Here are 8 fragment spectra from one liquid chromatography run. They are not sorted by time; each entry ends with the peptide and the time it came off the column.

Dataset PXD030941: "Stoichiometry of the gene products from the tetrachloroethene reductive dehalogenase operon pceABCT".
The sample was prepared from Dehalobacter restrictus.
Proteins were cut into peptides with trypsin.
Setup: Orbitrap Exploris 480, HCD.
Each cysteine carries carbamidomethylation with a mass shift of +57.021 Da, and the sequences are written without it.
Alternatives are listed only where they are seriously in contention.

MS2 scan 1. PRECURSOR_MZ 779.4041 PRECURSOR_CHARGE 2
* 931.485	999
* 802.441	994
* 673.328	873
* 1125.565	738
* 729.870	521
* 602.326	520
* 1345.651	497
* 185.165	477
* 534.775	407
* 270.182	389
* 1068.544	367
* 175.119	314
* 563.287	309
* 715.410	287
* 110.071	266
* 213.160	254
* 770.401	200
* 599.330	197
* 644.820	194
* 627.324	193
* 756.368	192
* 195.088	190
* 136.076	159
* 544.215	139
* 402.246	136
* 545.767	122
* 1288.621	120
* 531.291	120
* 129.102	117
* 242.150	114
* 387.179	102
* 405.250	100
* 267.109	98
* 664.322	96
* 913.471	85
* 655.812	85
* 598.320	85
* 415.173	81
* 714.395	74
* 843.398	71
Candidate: VLGYGHESIAEQVR, 0.99
Matched peaks:
* 931.485	999 y8
* 802.441	994 y7
* 673.328	873 y12^2
* 1125.565	738 y10
* 729.870	521 y13^2
* 602.326	520 y5
* 1345.651	497 y12
* 185.165	477 a2
* 534.775	407 y9^2
* 270.182	389 b3
* 1068.544	367 y9
* 175.119	314 y1
* 563.287	309 y10^2
* 715.410	287 y6
* 110.071	266 Imm-H
* 213.160	254 b2
* 770.401	200 parent-H2O^2
* 599.330	197 a6
* 644.820	194 y11^2
* 627.324	193 b6
* 756.368	192 b7
* 195.088	190 int. GH
* 136.076	159 Imm-Y
* 544.215	139 unassigned
* 402.246	136 y3
* 545.767	122 unassigned
* 1288.621	120 y11
* 531.291	120 y4
* 129.102	117 unassigned
* 242.150	114 unassigned
* 387.179	102 unassigned
* 405.250	100 unassigned
* 267.109	98 int. HE
* 664.322	96 y12-H2O^2
* 913.471	85 y8-H2O
* 655.812	85 unassigned
* 598.320	85 unassigned
* 415.173	81 int. GYGH
* 714.395	74 unassigned
* 843.398	71 b8
tR = 49.6 min

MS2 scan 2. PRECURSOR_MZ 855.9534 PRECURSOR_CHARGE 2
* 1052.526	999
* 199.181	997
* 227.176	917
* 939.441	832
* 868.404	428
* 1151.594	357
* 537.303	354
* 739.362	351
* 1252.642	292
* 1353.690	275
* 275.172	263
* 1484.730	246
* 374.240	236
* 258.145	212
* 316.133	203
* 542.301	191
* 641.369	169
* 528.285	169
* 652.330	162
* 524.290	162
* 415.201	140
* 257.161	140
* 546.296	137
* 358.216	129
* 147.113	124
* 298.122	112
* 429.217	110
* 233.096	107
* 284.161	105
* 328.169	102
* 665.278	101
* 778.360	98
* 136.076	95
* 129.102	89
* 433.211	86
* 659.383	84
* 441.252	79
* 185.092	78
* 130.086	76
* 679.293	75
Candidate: IIMTTVLAESDYVQK, 0.99
Matched peaks:
* 1052.526	999 y9
* 199.181	997 a2
* 227.176	917 b2
* 939.441	832 y8
* 868.404	428 y7
* 1151.594	357 y10
* 537.303	354 y4
* 739.362	351 y6
* 1252.642	292 y11
* 1353.690	275 y12
* 275.172	263 y2
* 1484.730	246 y13
* 374.240	236 y3
* 258.145	212 y2-NH3
* 316.133	203 unassigned
* 542.301	191 b5-H2O
* 641.369	169 b6-H2O
* 528.285	169 unassigned
* 652.330	162 y5
* 524.290	162 unassigned
* 415.201	140 unassigned
* 257.161	140 y2-H2O
* 546.296	137 unassigned
* 358.216	129 b3
* 147.113	124 y1
* 298.122	112 unassigned
* 429.217	110 unassigned
* 233.096	107 int. MT
* 284.161	105 unassigned
* 328.169	102 unassigned
* 665.278	101 unassigned
* 778.360	98 unassigned
* 136.076	95 Imm-Y
* 129.102	89 y1-H2O
* 433.211	86 int. MTTV
* 659.383	84 b6
* 441.252	79 b4-H2O
* 185.092	78 unassigned
* 130.086	76 y1-NH3
* 679.293	75 unassigned
tR = 63.6 min

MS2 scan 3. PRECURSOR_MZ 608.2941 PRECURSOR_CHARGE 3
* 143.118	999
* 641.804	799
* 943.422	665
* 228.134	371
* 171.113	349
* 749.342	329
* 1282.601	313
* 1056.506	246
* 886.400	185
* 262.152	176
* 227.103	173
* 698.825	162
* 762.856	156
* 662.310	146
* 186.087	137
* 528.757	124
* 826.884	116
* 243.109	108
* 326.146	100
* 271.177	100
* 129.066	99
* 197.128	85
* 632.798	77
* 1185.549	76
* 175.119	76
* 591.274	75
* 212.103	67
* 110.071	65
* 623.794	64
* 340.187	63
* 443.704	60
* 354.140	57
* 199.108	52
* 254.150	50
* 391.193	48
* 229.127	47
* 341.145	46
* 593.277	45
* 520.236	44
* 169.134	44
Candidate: GLGAGANPEIGHSAAEESR, 0.99
Matched peaks:
* 143.118	999 a2
* 641.804	799 y12^2
* 943.422	665 y9
* 228.134	371 b3
* 171.113	349 b2
* 749.342	329 y7
* 1282.601	313 y12
* 1056.506	246 y10
* 886.400	185 y8
* 262.152	176 y2
* 227.103	173 int. PE
* 698.825	162 y13^2
* 762.856	156 y15^2
* 662.310	146 y6
* 186.087	137 int. AN
* 528.757	124 y10^2
* 826.884	116 y17^2
* 243.109	108 int. GAN
* 326.146	100 unassigned
* 271.177	100 unassigned
* 129.066	99 int. GA
* 197.128	85 unassigned
* 632.798	77 y12-H2O^2
* 1185.549	76 y11
* 175.119	76 y1
* 591.274	75 y5
* 212.103	67 int. NP
* 110.071	65 Imm-H
* 623.794	64 unassigned
* 340.187	63 int. PEI
* 443.704	60 y8^2
* 354.140	57 unassigned
* 199.108	52 int. PE-CO
* 254.150	50 unassigned
* 391.193	48 y3
* 229.127	47 unassigned
* 341.145	46 int. NPE
* 593.277	45 y11^2
* 520.236	44 y4
* 169.134	44 unassigned
tR = 43.4 min

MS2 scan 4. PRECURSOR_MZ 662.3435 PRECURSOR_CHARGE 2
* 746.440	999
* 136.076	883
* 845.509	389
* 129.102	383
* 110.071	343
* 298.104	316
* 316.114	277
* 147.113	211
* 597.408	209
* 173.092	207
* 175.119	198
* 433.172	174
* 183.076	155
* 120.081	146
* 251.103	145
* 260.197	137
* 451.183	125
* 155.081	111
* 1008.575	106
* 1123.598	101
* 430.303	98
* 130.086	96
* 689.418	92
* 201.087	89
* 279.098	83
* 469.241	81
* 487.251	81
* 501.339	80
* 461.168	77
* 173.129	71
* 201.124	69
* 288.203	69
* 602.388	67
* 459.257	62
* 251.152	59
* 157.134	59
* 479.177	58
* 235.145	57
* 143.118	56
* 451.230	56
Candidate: EADYVGSTAGIIK, 0.99
Matched peaks:
* 746.440	999 y8
* 136.076	883 Imm-Y
* 845.509	389 y9
* 129.102	383 y1-H2O
* 110.071	343 unassigned
* 298.104	316 b3-H2O
* 316.114	277 b3
* 147.113	211 y1
* 597.408	209 unassigned
* 173.092	207 a2
* 175.119	198 unassigned
* 433.172	174 unassigned
* 183.076	155 b2-H2O
* 120.081	146 unassigned
* 251.103	145 int. DY-CO
* 260.197	137 y2
* 451.183	125 a4
* 155.081	111 unassigned
* 1008.575	106 y10
* 1123.598	101 y11
* 430.303	98 y4
* 130.086	96 y1-NH3
* 689.418	92 y7
* 201.087	89 b2
* 279.098	83 int. DY
* 469.241	81 unassigned
* 487.251	81 unassigned
* 501.339	80 y5
* 461.168	77 b4-H2O
* 173.129	71 unassigned
* 201.124	69 unassigned
* 288.203	69 unassigned
* 602.388	67 y6
* 459.257	62 unassigned
* 251.152	59 unassigned
* 157.134	59 unassigned
* 479.177	58 b4
* 235.145	57 unassigned
* 143.118	56 unassigned
* 451.230	56 unassigned
tR = 54.4 min

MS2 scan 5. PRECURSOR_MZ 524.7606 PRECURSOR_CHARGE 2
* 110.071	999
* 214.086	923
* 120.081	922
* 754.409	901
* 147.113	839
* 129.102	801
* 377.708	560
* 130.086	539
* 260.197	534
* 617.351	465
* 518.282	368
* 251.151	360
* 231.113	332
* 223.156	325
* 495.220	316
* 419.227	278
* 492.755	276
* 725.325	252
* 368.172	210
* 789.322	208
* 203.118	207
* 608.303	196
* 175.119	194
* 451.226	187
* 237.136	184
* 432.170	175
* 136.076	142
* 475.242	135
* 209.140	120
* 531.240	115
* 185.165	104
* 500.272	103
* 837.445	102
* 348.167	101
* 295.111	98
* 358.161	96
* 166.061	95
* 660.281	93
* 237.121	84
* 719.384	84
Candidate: FM[Oxidation]HVEELK, 0.99
Matched peaks:
* 110.071	999 Imm-H
* 214.086	923 unassigned
* 120.081	922 Imm-F
* 754.409	901 y6
* 147.113	839 y1
* 129.102	801 y1-H2O
* 377.708	560 y6^2
* 130.086	539 y1-NH3
* 260.197	534 y2
* 617.351	465 y5
* 518.282	368 y4
* 251.151	360 unassigned
* 231.113	332 b2-CH4SO
* 223.156	325 unassigned
* 495.220	316 int. HVEE
* 419.227	278 y7-CH4SO^2
* 492.755	276 unassigned
* 725.325	252 b6-CH4SO
* 368.172	210 b3-CH4SO
* 789.322	208 b6
* 203.118	207 unassigned
* 608.303	196 unassigned
* 175.119	194 unassigned
* 451.226	187 y7^2
* 237.136	184 int. HV
* 432.170	175 b3
* 136.076	142 unassigned
* 475.242	135 unassigned
* 209.140	120 int. HV-CO
* 531.240	115 b4
* 185.165	104 unassigned
* 500.272	103 y4-H2O
* 837.445	102 y7-CH4SO
* 348.167	101 unassigned
* 295.111	98 b2
* 358.161	96 int. VEE
* 166.061	95 unassigned
* 660.281	93 b5
* 237.121	84 unassigned
* 719.384	84 unassigned
tR = 41.4 min

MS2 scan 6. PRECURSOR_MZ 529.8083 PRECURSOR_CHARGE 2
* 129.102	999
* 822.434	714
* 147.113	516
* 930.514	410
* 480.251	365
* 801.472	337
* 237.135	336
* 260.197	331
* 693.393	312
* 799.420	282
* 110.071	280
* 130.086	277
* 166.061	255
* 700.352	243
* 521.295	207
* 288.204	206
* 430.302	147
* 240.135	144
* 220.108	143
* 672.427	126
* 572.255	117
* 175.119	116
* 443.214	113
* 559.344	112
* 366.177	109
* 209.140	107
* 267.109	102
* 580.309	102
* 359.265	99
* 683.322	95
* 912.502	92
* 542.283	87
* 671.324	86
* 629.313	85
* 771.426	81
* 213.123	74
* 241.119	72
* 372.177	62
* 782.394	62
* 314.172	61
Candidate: KEEIEAVLK, 0.99
Matched peaks:
* 129.102	999 y1-H2O
* 822.434	714 unassigned
* 147.113	516 y1
* 930.514	410 y8
* 480.251	365 unassigned
* 801.472	337 y7
* 237.135	336 unassigned
* 260.197	331 y2
* 693.393	312 unassigned
* 799.420	282 b7
* 110.071	280 unassigned
* 130.086	277 y1-NH3
* 166.061	255 unassigned
* 700.352	243 b6
* 521.295	207 parent-NH3^2
* 288.204	206 unassigned
* 430.302	147 y4
* 240.135	144 b2-H2O
* 220.108	143 unassigned
* 672.427	126 y6
* 572.255	117 unassigned
* 175.119	116 unassigned
* 443.214	113 int. EIEA
* 559.344	112 y5
* 366.177	109 unassigned
* 209.140	107 unassigned
* 267.109	102 unassigned
* 580.309	102 unassigned
* 359.265	99 y3
* 683.322	95 b6-NH3
* 912.502	92 b8
* 542.283	87 unassigned
* 671.324	86 unassigned
* 629.313	85 b5
* 771.426	81 a7
* 213.123	74 unassigned
* 241.119	72 b2-NH3
* 372.177	62 int. EEI
* 782.394	62 b7-NH3
* 314.172	61 int. IEA
Probably mixed in: VHELYEIR, 2+, precursor 529.79. Ions: y1 175.119, b2 237.135, y2 288.204, b3 366.177, y4 580.309, y5 693.393, y6 822.434
tR = 47.2 min

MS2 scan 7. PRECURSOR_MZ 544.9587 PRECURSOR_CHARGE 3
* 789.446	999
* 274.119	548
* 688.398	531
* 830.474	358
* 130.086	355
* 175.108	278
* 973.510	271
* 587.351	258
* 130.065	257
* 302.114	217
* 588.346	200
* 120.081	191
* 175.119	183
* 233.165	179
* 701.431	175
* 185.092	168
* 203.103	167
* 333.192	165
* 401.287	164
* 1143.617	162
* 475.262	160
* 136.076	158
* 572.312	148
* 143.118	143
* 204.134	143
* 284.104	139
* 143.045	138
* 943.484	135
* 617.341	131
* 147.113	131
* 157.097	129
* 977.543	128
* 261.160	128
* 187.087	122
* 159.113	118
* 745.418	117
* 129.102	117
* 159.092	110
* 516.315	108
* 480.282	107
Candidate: TTTSVGLGDALHYLGK, 0.99
Matched peaks:
* 789.446	999 unassigned
* 274.119	548 unassigned
* 688.398	531 unassigned
* 830.474	358 unassigned
* 130.086	355 y1-NH3
* 175.108	278 a2
* 973.510	271 y9
* 587.351	258 unassigned
* 130.065	257 unassigned
* 302.114	217 unassigned
* 588.346	200 unassigned
* 120.081	191 unassigned
* 175.119	183 unassigned
* 233.165	179 unassigned
* 701.431	175 unassigned
* 185.092	168 b2-H2O
* 203.103	167 b2
* 333.192	165 unassigned
* 401.287	164 unassigned
* 1143.617	162 y11
* 475.262	160 unassigned
* 136.076	158 Imm-Y
* 572.312	148 y11^2
* 143.118	143 unassigned
* 204.134	143 y2
* 284.104	139 unassigned
* 143.045	138 unassigned
* 943.484	135 unassigned
* 617.341	131 y5
* 147.113	131 y1
* 157.097	129 unassigned
* 977.543	128 unassigned
* 261.160	128 unassigned
* 187.087	122 unassigned
* 159.113	118 y3^2
* 745.418	117 unassigned
* 129.102	117 y1-H2O
* 159.092	110 unassigned
* 516.315	108 unassigned
* 480.282	107 y4
Probably mixed in: DWTTADLIR, 2+, precursor 545.78. Ions: y1 175.119, b2 302.114, y3 401.287, y4 516.315, y5 587.351, y6 688.398, y7 789.446
tR = 62.4 min

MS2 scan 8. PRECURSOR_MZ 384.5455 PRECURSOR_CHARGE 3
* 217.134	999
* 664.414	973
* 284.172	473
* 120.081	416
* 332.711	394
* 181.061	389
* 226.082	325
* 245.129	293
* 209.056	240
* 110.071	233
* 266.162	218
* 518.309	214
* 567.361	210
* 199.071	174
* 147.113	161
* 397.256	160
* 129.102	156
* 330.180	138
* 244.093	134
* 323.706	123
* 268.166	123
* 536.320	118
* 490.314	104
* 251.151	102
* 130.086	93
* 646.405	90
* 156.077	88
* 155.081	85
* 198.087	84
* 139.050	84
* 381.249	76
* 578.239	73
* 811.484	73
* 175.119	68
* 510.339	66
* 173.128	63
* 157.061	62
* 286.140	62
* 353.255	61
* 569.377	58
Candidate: ENPFPGLIHK, 0.99
Matched peaks:
* 217.134	999 int. PF-CO
* 664.414	973 y6
* 284.172	473 y2
* 120.081	416 Imm-F
* 332.711	394 y6^2
* 181.061	389 unassigned
* 226.082	325 b2-H2O
* 245.129	293 int. PF
* 209.056	240 unassigned
* 110.071	233 Imm-H
* 266.162	218 y2-H2O
* 518.309	214 int. PGLIH
* 567.361	210 y5
* 199.071	174 unassigned
* 147.113	161 y1
* 397.256	160 y3
* 129.102	156 y1-H2O
* 330.180	138 unassigned
* 244.093	134 b2
* 323.706	123 unassigned
* 268.166	123 int. PGL
* 536.320	118 unassigned
* 490.314	104 unassigned
* 251.151	102 int. IH
* 130.086	93 y1-NH3
* 646.405	90 unassigned
* 156.077	88 unassigned
* 155.081	85 int. PG
* 198.087	84 unassigned
* 139.050	84 unassigned
* 381.249	76 int. PGLI
* 578.239	73 unassigned
* 811.484	73 y7
* 175.119	68 unassigned
* 510.339	66 y4
* 173.128	63 unassigned
* 157.061	62 unassigned
* 286.140	62 unassigned
* 353.255	61 unassigned
* 569.377	58 unassigned
tR = 55.1 min